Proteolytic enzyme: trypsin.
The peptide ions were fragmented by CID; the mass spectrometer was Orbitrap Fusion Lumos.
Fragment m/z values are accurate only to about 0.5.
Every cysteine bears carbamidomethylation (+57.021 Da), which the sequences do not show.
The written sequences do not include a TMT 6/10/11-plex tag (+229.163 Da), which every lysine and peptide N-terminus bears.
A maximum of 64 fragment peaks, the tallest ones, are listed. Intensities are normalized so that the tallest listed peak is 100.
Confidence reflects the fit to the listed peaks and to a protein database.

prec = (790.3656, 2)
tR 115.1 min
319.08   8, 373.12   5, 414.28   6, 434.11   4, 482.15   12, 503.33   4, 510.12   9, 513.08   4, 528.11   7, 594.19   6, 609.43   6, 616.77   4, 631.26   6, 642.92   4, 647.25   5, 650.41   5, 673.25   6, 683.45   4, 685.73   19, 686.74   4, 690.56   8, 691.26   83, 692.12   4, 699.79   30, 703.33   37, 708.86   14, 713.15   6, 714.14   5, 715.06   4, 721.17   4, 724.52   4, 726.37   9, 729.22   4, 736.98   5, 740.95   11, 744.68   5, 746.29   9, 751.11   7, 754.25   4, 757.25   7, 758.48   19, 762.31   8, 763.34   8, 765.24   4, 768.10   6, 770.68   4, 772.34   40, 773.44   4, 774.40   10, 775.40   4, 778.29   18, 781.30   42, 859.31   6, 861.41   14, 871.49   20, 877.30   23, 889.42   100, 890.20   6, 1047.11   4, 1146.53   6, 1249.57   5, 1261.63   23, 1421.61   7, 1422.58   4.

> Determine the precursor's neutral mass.
Using (m/z − 1.00728) × 2, the mass is 1578.717 Da.

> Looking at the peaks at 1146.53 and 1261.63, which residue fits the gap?
For a gap of 115.10, the match is aspartate (D), with residue mass 115.03.

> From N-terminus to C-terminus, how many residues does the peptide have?
Peptide length = 12 residues.

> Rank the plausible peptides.
#1 TSLGDSVPCDHY, almost certain

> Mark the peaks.
319.08 y2
434.11 y3
594.19 y4
691.26 y5
877.30 y7
1249.57 y11
703.33 b5
889.42 b7
1146.53 b9
1261.63 b10
699.79 b11++
673.25 y5-H2O
859.31 y7-H2O
772.34 b6-H2O
871.49 b7-H2O
503.33 a3
861.41 a7
781.30 parent-H2O++
692.12 y5 iso1
773.44 b6-H2O iso1

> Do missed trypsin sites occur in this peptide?
Missed cleavages: none.

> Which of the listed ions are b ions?
b5, b7, b9, b10 and b11.

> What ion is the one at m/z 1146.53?
The ion b9 gives the peak at m/z 1146.53; it corresponds to the first 9 residues (TSLGDSVPC), charge 1+.